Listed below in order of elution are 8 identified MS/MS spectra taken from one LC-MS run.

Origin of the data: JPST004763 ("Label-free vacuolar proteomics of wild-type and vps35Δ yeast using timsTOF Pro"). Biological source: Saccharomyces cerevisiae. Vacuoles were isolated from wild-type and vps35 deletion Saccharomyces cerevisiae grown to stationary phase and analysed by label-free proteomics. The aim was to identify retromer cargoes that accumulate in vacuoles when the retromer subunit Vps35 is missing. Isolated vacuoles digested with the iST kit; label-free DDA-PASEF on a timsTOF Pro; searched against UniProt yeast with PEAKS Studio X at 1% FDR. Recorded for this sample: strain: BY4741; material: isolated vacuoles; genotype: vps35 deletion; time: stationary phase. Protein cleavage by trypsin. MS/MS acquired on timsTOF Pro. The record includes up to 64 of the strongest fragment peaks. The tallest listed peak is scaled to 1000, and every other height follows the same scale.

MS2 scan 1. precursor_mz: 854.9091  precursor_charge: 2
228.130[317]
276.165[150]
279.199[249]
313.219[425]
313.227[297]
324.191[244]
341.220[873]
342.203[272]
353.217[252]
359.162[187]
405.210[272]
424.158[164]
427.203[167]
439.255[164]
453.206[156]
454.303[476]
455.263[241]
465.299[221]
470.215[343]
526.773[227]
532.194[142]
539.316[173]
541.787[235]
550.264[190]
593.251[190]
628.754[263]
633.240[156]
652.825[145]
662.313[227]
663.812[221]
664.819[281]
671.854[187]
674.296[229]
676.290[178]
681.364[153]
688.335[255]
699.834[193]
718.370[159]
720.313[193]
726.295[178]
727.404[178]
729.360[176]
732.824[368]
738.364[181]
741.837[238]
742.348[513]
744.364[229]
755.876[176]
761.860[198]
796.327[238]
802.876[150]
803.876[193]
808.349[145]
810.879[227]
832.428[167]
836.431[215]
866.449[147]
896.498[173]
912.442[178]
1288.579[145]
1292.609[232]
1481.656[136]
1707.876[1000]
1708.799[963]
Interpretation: NLLINDDDDYLETR (0.90)
Interpreted peaks:
228.130[317] [b2]
276.165[150] [y2]
279.199[249] [unknown]
313.219[425] [unknown]
313.227[297] [a3]
324.191[244] [b3-17]
341.220[873] [b3]
342.203[272] [unknown]
353.217[252] [unknown]
359.162[187] [unknown]
405.210[272] [y3]
424.158[164] [unknown]
427.203[167] [unknown]
439.255[164] [unknown]
453.206[156] [unknown]
454.303[476] [b4]
455.263[241] [unknown]
465.299[221] [unknown]
470.215[343] [unknown]
526.773[227] [unknown]
532.194[142] [unknown]
539.316[173] [unknown]
541.787[235] [unknown]
550.264[190] [unknown]
593.251[190] [unknown]
628.754[263] [unknown]
633.240[156] [unknown]
652.825[145] [unknown]
662.313[227] [unknown]
663.812[221] [unknown]
664.819[281] [unknown]
671.854[187] [unknown]
674.296[229] [unknown]
676.290[178] [y11-17^2]
681.364[153] [y5]
688.335[255] [unknown]
699.834[193] [unknown]
718.370[159] [unknown]
720.313[193] [unknown]
726.295[178] [unknown]
727.404[178] [unknown]
729.360[176] [unknown]
732.824[368] [y12-17^2]
738.364[181] [unknown]
741.837[238] [unknown]
742.348[513] [unknown]
744.364[229] [unknown]
755.876[176] [unknown]
761.860[198] [unknown]
796.327[238] [unknown]
802.876[150] [unknown]
803.876[193] [unknown]
808.349[145] [unknown]
810.879[227] [unknown]
832.428[167] [unknown]
836.431[215] [unknown]
866.449[147] [unknown]
896.498[173] [unknown]
912.442[178] [unknown]
1288.579[145] [unknown]
1292.609[232] [unknown]
1481.656[136] [y12]
1707.876[1000] [unknown]
1708.799[963] [p]

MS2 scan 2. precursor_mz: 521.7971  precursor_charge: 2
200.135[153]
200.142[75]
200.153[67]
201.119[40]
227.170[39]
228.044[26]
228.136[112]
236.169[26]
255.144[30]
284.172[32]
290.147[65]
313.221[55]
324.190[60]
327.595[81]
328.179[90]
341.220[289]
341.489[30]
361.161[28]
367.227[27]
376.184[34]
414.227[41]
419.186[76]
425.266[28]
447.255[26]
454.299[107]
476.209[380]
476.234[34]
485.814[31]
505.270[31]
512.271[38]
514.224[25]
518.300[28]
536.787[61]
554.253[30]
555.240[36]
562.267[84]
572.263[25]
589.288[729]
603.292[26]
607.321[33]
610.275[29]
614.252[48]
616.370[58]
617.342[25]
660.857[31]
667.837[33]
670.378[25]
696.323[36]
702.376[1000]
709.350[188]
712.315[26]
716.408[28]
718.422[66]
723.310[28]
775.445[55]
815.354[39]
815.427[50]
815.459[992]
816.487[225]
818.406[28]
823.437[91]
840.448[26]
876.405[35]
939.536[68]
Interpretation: NLLLLGEDR (0.99)
Interpreted peaks:
200.135[153] [unknown]
200.142[75] [a2]
200.153[67] [unknown]
201.119[40] [unknown]
227.170[39] [unknown]
228.044[26] [unknown]
228.136[112] [b2]
236.169[26] [unknown]
255.144[30] [unknown]
284.172[32] [unknown]
290.147[65] [y2]
313.221[55] [a3]
324.190[60] [b3-17]
327.595[81] [unknown]
328.179[90] [unknown]
341.220[289] [b3]
341.489[30] [unknown]
361.161[28] [unknown]
367.227[27] [unknown]
376.184[34] [unknown]
414.227[41] [unknown]
419.186[76] [y3]
425.266[28] [unknown]
447.255[26] [unknown]
454.299[107] [b4]
476.209[380] [y4]
476.234[34] [unknown]
485.814[31] [unknown]
505.270[31] [unknown]
512.271[38] [unknown]
514.224[25] [unknown]
518.300[28] [unknown]
536.787[61] [unknown]
554.253[30] [unknown]
555.240[36] [unknown]
562.267[84] [unknown]
572.263[25] [y5-17]
589.288[729] [y5]
603.292[26] [unknown]
607.321[33] [unknown]
610.275[29] [unknown]
614.252[48] [unknown]
616.370[58] [unknown]
617.342[25] [unknown]
660.857[31] [unknown]
667.837[33] [unknown]
670.378[25] [unknown]
696.323[36] [unknown]
702.376[1000] [y6]
709.350[188] [unknown]
712.315[26] [unknown]
716.408[28] [unknown]
718.422[66] [unknown]
723.310[28] [unknown]
775.445[55] [unknown]
815.354[39] [unknown]
815.427[50] [unknown]
815.459[992] [y7]
816.487[225] [unknown]
818.406[28] [unknown]
823.437[91] [unknown]
840.448[26] [unknown]
876.405[35] [unknown]
939.536[68] [unknown]

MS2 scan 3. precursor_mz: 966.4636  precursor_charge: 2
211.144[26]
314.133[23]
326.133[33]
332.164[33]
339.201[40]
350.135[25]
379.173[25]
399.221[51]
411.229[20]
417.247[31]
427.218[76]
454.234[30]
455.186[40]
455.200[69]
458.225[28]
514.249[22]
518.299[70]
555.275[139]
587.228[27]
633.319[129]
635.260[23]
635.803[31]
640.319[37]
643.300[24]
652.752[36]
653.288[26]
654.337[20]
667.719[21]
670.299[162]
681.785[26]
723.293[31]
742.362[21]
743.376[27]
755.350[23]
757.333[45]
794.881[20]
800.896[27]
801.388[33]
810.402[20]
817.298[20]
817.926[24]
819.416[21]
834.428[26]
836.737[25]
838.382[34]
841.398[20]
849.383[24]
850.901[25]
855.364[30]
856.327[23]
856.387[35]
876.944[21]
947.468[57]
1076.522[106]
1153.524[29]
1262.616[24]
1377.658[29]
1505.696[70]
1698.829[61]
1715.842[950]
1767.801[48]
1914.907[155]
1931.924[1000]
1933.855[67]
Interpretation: TDPLQDSVENSIDTIER (0.99)
Interpreted peaks:
211.144[26] [internal-PL]
314.133[23] [b3]
326.133[33] [unknown]
332.164[33] [unknown]
339.201[40] [internal-PLQ]
350.135[25] [unknown]
379.173[25] [unknown]
399.221[51] [a4]
411.229[20] [unknown]
417.247[31] [y3]
427.218[76] [b4]
454.234[30] [unknown]
455.186[40] [unknown]
455.200[69] [unknown]
458.225[28] [unknown]
514.249[22] [unknown]
518.299[70] [y4]
555.275[139] [b5]
587.228[27] [unknown]
633.319[129] [y5]
635.260[23] [unknown]
635.803[31] [unknown]
640.319[37] [unknown]
643.300[24] [unknown]
652.752[36] [unknown]
653.288[26] [unknown]
654.337[20] [unknown]
667.719[21] [unknown]
670.299[162] [b6]
681.785[26] [unknown]
723.293[31] [unknown]
742.362[21] [unknown]
743.376[27] [unknown]
755.350[23] [unknown]
757.333[45] [b7]
794.881[20] [unknown]
800.896[27] [y14-18^2]
801.388[33] [y14-17^2]
810.402[20] [unknown]
817.298[20] [unknown]
817.926[24] [unknown]
819.416[21] [unknown]
834.428[26] [unknown]
836.737[25] [unknown]
838.382[34] [b8-18]
841.398[20] [unknown]
849.383[24] [unknown]
850.901[25] [unknown]
855.364[30] [unknown]
856.327[23] [unknown]
856.387[35] [unknown]
876.944[21] [unknown]
947.468[57] [y8]
1076.522[106] [y9]
1153.524[29] [unknown]
1262.616[24] [y11]
1377.658[29] [y12]
1505.696[70] [y13]
1698.829[61] [y15-17]
1715.842[950] [y15]
1767.801[48] [unknown]
1914.907[155] [unknown]
1931.924[1000] [p]
1933.855[67] [unknown]

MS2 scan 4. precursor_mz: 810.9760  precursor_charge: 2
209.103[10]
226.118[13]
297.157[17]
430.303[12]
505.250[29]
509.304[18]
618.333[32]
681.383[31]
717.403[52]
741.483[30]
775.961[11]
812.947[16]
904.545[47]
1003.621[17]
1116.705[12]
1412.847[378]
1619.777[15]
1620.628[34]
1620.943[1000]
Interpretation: AHPQALVYPLTVAIK (0.99)
Interpreted peaks:
209.103[10] [b2]
226.118[13] [unknown]
297.157[17] [internal-PQA]
430.303[12] [y4]
505.250[29] [b5]
509.304[18] [internal-PQALV]
618.333[32] [b6]
681.383[31] [b13^2]
717.403[52] [b7]
741.483[30] [y7]
775.961[11] [unknown]
812.947[16] [unknown]
904.545[47] [y8]
1003.621[17] [y9]
1116.705[12] [y10]
1412.847[378] [y13]
1619.777[15] [unknown]
1620.628[34] [unknown]
1620.943[1000] [p]

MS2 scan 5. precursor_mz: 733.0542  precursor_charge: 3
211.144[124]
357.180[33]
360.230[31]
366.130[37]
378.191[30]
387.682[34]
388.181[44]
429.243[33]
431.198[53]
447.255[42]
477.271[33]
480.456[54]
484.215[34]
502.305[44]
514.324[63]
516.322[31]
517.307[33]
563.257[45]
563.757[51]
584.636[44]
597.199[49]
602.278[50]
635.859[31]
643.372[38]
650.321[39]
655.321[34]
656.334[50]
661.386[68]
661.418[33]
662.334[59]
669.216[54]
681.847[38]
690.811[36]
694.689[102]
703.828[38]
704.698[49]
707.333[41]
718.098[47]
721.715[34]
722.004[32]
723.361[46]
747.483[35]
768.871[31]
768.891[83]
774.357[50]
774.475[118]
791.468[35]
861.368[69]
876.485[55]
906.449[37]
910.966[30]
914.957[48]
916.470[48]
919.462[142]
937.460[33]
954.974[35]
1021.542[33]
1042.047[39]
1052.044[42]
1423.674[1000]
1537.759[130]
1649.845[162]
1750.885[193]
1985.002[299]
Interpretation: VLFSTLLPPSHVDNETVSGGK (0.90)
Interpreted peaks:
211.144[124] [internal-LP]
357.180[33] [unknown]
360.230[31] [b3]
366.130[37] [unknown]
378.191[30] [unknown]
387.682[34] [y8-17^2]
388.181[44] [unknown]
429.243[33] [b4-18]
431.198[53] [unknown]
447.255[42] [b4]
477.271[33] [unknown]
480.456[54] [unknown]
484.215[34] [unknown]
502.305[44] [unknown]
514.324[63] [unknown]
516.322[31] [unknown]
517.307[33] [unknown]
563.257[45] [y11-17^2]
563.757[51] [y11-17^2 M+1]
584.636[44] [unknown]
597.199[49] [unknown]
602.278[50] [unknown]
635.859[31] [unknown]
643.372[38] [b6-18]
650.321[39] [unknown]
655.321[34] [unknown]
656.334[50] [unknown]
661.386[68] [b6]
661.418[33] [unknown]
662.334[59] [y19^3]
669.216[54] [unknown]
681.847[38] [unknown]
690.811[36] [unknown]
694.689[102] [unknown]
703.828[38] [y14-17^2]
704.698[49] [unknown]
707.333[41] [unknown]
718.098[47] [unknown]
721.715[34] [unknown]
722.004[32] [unknown]
723.361[46] [unknown]
747.483[35] [unknown]
768.871[31] [unknown]
768.891[83] [y15^2]
774.357[50] [y8-17]
774.475[118] [b7]
791.468[35] [unknown]
861.368[69] [unknown]
876.485[55] [unknown]
906.449[37] [unknown]
910.966[30] [y18-17^2]
914.957[48] [unknown]
916.470[48] [b17-18^2]
919.462[142] [y18^2]
937.460[33] [unknown]
954.974[35] [unknown]
1021.542[33] [unknown]
1042.047[39] [unknown]
1052.044[42] [unknown]
1423.674[1000] [y14]
1537.759[130] [unknown]
1649.845[162] [b15]
1750.885[193] [b16]
1985.002[299] [y19]

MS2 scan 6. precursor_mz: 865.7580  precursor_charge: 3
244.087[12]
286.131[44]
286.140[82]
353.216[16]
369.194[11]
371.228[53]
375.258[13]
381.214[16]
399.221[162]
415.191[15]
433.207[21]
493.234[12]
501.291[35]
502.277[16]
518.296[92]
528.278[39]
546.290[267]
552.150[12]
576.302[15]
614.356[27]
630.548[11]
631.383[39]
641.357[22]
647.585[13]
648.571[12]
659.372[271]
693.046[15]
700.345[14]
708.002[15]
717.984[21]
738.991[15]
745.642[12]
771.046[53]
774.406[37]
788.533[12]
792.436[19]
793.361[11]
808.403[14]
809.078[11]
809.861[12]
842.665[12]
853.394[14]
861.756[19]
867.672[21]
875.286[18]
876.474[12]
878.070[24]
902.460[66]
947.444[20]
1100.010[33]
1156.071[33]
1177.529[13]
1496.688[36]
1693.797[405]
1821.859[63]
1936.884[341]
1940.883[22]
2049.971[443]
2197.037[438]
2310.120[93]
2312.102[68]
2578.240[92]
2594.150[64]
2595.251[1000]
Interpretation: GDLLFIDQPTGTGFSVEQNKDEGK (0.90)
Interpreted peaks:
244.087[12] [unknown]
286.131[44] [unknown]
286.140[82] [b3]
353.216[16] [unknown]
369.194[11] [unknown]
371.228[53] [a4]
375.258[13] [unknown]
381.214[16] [b4-18]
399.221[162] [b4]
415.191[15] [unknown]
433.207[21] [unknown]
493.234[12] [unknown]
501.291[35] [unknown]
502.277[16] [unknown]
518.296[92] [a5]
528.278[39] [b5-18]
546.290[267] [b5]
552.150[12] [unknown]
576.302[15] [y5]
614.356[27] [unknown]
630.548[11] [unknown]
631.383[39] [a6]
641.357[22] [unknown]
647.585[13] [unknown]
648.571[12] [unknown]
659.372[271] [b6]
693.046[15] [unknown]
700.345[14] [unknown]
708.002[15] [unknown]
717.984[21] [unknown]
738.991[15] [unknown]
745.642[12] [unknown]
771.046[53] [unknown]
774.406[37] [b7]
788.533[12] [unknown]
792.436[19] [unknown]
793.361[11] [unknown]
808.403[14] [y22^3]
809.078[11] [unknown]
809.861[12] [unknown]
842.665[12] [unknown]
853.394[14] [unknown]
861.756[19] [unknown]
867.672[21] [unknown]
875.286[18] [unknown]
876.474[12] [unknown]
878.070[24] [unknown]
902.460[66] [b8]
947.444[20] [y8]
1100.010[33] [unknown]
1156.071[33] [unknown]
1177.529[13] [unknown]
1496.688[36] [unknown]
1693.797[405] [y16]
1821.859[63] [y17]
1936.884[341] [y18]
1940.883[22] [unknown]
2049.971[443] [y19]
2197.037[438] [y20]
2310.120[93] [y21]
2312.102[68] [unknown]
2578.240[92] [unknown]
2594.150[64] [unknown]
2595.251[1000] [p]

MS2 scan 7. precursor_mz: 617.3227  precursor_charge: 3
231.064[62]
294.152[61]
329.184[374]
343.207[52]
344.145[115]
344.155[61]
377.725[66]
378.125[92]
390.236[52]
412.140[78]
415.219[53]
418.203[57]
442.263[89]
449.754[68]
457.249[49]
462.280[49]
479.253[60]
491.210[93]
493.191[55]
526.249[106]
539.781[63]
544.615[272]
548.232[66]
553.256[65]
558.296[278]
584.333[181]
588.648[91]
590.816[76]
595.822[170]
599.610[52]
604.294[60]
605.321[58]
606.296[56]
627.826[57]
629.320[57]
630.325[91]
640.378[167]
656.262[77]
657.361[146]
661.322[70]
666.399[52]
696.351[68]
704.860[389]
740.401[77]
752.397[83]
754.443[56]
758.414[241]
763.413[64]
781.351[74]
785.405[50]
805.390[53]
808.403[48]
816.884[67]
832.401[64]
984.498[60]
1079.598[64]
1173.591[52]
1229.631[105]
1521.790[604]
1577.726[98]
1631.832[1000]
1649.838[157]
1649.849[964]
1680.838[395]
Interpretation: SLQIDDVYYLLHDKK (0.90)
Interpreted peaks:
231.064[62] [unknown]
294.152[61] [unknown]
329.184[374] [b3]
343.207[52] [unknown]
344.145[115] [internal-IDD]
344.155[61] [unknown]
377.725[66] [unknown]
378.125[92] [unknown]
390.236[52] [y3]
412.140[78] [unknown]
415.219[53] [unknown]
418.203[57] [unknown]
442.263[89] [b4]
449.754[68] [y7-18^2]
457.249[49] [unknown]
462.280[49] [unknown]
479.253[60] [unknown]
491.210[93] [unknown]
493.191[55] [internal-DDVY]
526.249[106] [unknown]
539.781[63] [unknown]
544.615[272] [unknown]
548.232[66] [unknown]
553.256[65] [unknown]
558.296[278] [unknown]
584.333[181] [unknown]
588.648[91] [unknown]
590.816[76] [unknown]
595.822[170] [unknown]
599.610[52] [unknown]
604.294[60] [unknown]
605.321[58] [unknown]
606.296[56] [unknown]
627.826[57] [unknown]
629.320[57] [unknown]
630.325[91] [unknown]
640.378[167] [y5]
656.262[77] [unknown]
657.361[146] [unknown]
661.322[70] [unknown]
666.399[52] [unknown]
696.351[68] [y11-17^2]
704.860[389] [y11^2]
740.401[77] [unknown]
752.397[83] [y12-18^2]
754.443[56] [unknown]
758.414[241] [unknown]
763.413[64] [unknown]
781.351[74] [unknown]
785.405[50] [unknown]
805.390[53] [unknown]
808.403[48] [unknown]
816.884[67] [unknown]
832.401[64] [unknown]
984.498[60] [unknown]
1079.598[64] [y8]
1173.591[52] [unknown]
1229.631[105] [unknown]
1521.790[604] [y12]
1577.726[98] [unknown]
1631.832[1000] [y13-18]
1649.838[157] [unknown]
1649.849[964] [y13]
1680.838[395] [unknown]

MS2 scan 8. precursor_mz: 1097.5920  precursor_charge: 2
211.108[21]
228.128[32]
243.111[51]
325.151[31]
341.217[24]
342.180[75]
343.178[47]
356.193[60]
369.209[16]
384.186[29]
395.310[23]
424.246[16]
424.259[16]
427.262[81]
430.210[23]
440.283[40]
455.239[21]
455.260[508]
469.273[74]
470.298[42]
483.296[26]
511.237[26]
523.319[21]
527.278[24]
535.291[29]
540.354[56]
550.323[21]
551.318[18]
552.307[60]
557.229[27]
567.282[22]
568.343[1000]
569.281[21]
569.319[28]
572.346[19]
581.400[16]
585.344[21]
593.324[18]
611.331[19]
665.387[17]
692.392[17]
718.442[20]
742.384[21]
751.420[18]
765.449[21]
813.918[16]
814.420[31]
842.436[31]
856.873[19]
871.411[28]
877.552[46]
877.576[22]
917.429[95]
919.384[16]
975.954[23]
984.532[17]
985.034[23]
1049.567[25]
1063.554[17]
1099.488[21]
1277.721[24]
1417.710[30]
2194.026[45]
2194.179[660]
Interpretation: VQNIIPIVSVDVPTGWDVDK (0.90)
Interpreted peaks:
211.108[21] [b2-17]
228.128[32] [unknown]
243.111[51] [unknown]
325.151[31] [b3-17]
341.217[24] [internal-NII]
342.180[75] [b3]
343.178[47] [unknown]
356.193[60] [internal-QNI]
369.209[16] [unknown]
384.186[29] [unknown]
395.310[23] [unknown]
424.246[16] [unknown]
424.259[16] [unknown]
427.262[81] [a4]
430.210[23] [unknown]
440.283[40] [unknown]
455.239[21] [unknown]
455.260[508] [b4]
469.273[74] [internal-QNII]
470.298[42] [unknown]
483.296[26] [unknown]
511.237[26] [unknown]
523.319[21] [unknown]
527.278[24] [unknown]
535.291[29] [unknown]
540.354[56] [unknown]
550.323[21] [unknown]
551.318[18] [b5-17]
552.307[60] [unknown]
557.229[27] [internal-PTGWD]
567.282[22] [unknown]
568.343[1000] [b5]
569.281[21] [unknown]
569.319[28] [unknown]
572.346[19] [unknown]
581.400[16] [unknown]
585.344[21] [unknown]
593.324[18] [unknown]
611.331[19] [unknown]
665.387[17] [b6]
692.392[17] [unknown]
718.442[20] [unknown]
742.384[21] [unknown]
751.420[18] [unknown]
765.449[21] [unknown]
813.918[16] [y15^2]
814.420[31] [y15^2 M+1]
842.436[31] [unknown]
856.873[19] [unknown]
871.411[28] [unknown]
877.552[46] [b8]
877.576[22] [unknown]
917.429[95] [y8]
919.384[16] [unknown]
975.954[23] [unknown]
984.532[17] [unknown]
985.034[23] [unknown]
1049.567[25] [unknown]
1063.554[17] [unknown]
1099.488[21] [unknown]
1277.721[24] [b12]
1417.710[30] [unknown]
2194.026[45] [unknown]
2194.179[660] [p]